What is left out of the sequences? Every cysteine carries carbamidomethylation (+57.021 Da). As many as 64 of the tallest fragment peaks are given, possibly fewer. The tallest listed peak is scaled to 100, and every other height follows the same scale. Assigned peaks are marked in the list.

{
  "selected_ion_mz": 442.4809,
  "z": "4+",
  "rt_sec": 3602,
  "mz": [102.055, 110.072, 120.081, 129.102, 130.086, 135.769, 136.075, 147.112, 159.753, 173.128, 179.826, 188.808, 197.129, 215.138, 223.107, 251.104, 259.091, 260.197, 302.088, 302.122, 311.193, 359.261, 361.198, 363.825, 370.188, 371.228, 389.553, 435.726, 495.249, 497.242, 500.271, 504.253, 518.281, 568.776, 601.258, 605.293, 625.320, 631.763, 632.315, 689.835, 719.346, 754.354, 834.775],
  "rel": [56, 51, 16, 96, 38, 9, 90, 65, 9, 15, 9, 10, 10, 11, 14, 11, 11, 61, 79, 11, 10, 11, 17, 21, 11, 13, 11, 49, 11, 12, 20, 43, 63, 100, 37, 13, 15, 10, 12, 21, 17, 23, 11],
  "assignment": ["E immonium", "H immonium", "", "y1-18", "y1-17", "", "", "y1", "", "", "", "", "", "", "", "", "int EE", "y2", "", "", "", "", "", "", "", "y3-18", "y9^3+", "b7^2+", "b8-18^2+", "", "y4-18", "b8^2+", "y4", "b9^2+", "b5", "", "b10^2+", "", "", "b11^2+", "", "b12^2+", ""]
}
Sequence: AERDEIRHEIEELK [99%]
PTMs: none
Formula: C74H123N23O27
Intensity explained: 64%
Bond coverage: 8 of 13
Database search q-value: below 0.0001
Precursor neutral mass: 1765.894 Da

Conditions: Species: Arabidopsis thaliana. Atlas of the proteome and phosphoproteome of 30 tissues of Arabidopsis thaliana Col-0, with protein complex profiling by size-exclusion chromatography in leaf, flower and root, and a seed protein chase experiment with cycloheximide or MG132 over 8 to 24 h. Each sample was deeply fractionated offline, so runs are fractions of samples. The sample: strain: Columbia-0; genotype: wild type. Digestion: trypsin. Spectra were recorded on Q Exactive HF using HCD fragmentation.